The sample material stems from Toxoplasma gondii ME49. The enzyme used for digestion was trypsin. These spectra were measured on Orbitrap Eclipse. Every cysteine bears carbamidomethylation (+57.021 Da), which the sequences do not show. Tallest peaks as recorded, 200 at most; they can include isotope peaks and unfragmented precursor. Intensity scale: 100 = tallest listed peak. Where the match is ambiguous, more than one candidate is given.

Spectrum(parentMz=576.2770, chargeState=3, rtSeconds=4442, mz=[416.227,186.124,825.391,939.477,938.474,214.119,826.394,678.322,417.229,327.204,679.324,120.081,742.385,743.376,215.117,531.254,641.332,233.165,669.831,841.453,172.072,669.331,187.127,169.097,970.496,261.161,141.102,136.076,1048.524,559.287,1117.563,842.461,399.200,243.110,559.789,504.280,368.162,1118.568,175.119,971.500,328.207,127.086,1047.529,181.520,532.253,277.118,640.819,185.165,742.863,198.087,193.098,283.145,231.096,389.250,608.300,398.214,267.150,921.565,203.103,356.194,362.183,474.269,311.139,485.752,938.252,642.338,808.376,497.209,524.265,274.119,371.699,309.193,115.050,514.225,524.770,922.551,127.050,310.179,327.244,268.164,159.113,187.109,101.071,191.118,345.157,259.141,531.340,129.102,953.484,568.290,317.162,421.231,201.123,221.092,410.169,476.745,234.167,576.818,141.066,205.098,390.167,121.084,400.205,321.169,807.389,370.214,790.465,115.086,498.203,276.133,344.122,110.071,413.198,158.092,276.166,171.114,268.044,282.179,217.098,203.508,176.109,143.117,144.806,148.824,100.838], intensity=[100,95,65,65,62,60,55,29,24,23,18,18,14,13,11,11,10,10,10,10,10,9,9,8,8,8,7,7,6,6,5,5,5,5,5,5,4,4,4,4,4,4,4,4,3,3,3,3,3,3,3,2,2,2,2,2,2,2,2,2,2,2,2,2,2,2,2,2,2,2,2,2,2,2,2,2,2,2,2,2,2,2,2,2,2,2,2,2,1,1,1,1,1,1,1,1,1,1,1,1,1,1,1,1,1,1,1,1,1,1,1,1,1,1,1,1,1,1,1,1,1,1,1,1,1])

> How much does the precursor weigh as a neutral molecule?
1725.809 Da [(m/z − 1.00728) × 3].

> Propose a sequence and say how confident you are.
GGGAFGYFEVTHDITR
Posterior probability: 99%

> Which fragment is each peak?
y3-18^2: 186.12
F immonium: 120.08
y6: 742.39
y5: 641.33
y11^2 13C: 669.83
y7: 841.45
b3: 172.07
y11^2: 669.33
y8: 970.50
Y immonium: 136.08
y9^2: 559.29
y9: 1117.56
y7 13C: 842.46
b4: 243.11
y9^2 13C: 559.79
y4: 504.28
internal-FGY: 368.16
y9 13C: 1118.57
y1: 175.12
y8 13C: 971.50
y10^2: 640.82
y12^2: 742.86
y3: 389.25
y8^2: 485.75
y5 13C: 642.34
y6^2: 371.70
b2: 115.05
y2-17: 259.14
y7^2: 421.23
y8-18^2: 476.75
F immonium 13C: 121.08
y5^2: 321.17
internal-GAF: 276.13
H immonium: 110.07
y1-17: 158.09
y2: 276.17

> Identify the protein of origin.
Peroxisomal catalase (Q9XZD5), residues 67 to 82.

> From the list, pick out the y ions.
y1, y2, y3, y4, y5, y6, y7, y8, y9, y10, y11 and y12.

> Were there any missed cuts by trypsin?
None were missed.